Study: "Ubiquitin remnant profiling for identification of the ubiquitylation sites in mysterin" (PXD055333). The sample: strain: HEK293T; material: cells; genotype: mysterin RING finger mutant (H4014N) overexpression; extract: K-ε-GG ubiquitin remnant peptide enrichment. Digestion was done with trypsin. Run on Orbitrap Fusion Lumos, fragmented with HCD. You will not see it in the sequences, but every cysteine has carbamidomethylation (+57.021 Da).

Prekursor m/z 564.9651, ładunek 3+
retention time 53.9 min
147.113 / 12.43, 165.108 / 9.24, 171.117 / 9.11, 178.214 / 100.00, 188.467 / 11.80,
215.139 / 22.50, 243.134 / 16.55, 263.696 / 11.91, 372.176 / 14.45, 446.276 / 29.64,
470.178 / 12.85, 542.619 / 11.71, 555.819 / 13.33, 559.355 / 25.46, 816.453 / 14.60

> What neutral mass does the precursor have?
1691.873 Da; that is (m/z − 1.00728) times 3.

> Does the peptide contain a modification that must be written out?
Yep: a diglycine remnant of ubiquitin on K12.

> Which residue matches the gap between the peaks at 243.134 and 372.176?
Gap of 129.042 observed, consistent with residue mass 129.043 for glutamate (E).

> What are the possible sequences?
LEEYLTQQEIGK[+114.0429]K (98%)

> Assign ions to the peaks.
446.276 [y3+], 559.355 [y4+], 215.139 [a2+], 243.134 [b2+], 816.453 [y6+], 372.176 [b3+], 147.113 [y1+]

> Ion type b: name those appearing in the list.
b2 and b3.

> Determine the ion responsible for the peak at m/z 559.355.
The ion y4+ accounts for m/z 559.355: the last 4 residues (IGKK), charge 1+.

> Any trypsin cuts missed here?
No missed cleavages.

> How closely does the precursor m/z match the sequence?
Since the calculated m/z is 564.9649, the error works out to +0.3 ppm.